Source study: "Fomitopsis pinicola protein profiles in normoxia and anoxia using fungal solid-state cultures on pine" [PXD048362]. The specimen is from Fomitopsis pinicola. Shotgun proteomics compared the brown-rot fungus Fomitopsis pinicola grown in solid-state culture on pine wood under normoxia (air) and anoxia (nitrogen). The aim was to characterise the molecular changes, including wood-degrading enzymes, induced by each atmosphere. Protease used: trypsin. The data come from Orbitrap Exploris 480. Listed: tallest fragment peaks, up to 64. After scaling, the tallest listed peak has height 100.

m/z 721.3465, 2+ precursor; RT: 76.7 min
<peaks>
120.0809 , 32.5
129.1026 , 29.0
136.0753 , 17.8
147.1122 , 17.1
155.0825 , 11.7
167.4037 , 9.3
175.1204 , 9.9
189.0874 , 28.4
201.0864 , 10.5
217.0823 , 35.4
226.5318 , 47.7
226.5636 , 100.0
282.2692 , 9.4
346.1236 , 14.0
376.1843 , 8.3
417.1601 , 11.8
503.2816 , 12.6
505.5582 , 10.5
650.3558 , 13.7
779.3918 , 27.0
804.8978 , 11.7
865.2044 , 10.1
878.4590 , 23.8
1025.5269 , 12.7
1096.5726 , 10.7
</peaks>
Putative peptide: SEEAFVEFLNEK
Assignment confidence: confident, 99%
Modified residues: none | Elemental formula: C65H96N14O23 | Calculated monoisotopic mass: 1440.6773 Da | Mass error: +0.8 ppm | Bond coverage: 8 of 11 | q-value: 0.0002 | Measured neutral mass: 1440.678 Da | Residues the ladder does not order: S1-E2, L9-E11
What each peak is:
120.0809,imm(F)
129.1026,y1-H2O
147.1122,y1
189.0874,a2
201.0864,internal EA
217.0823,b2
346.1236,b3
376.1843,internal FVE
417.1601,b4
503.2816,y4
650.3558,y5
779.3918,y6
878.4590,y7
1025.5269,y8
1096.5726,y9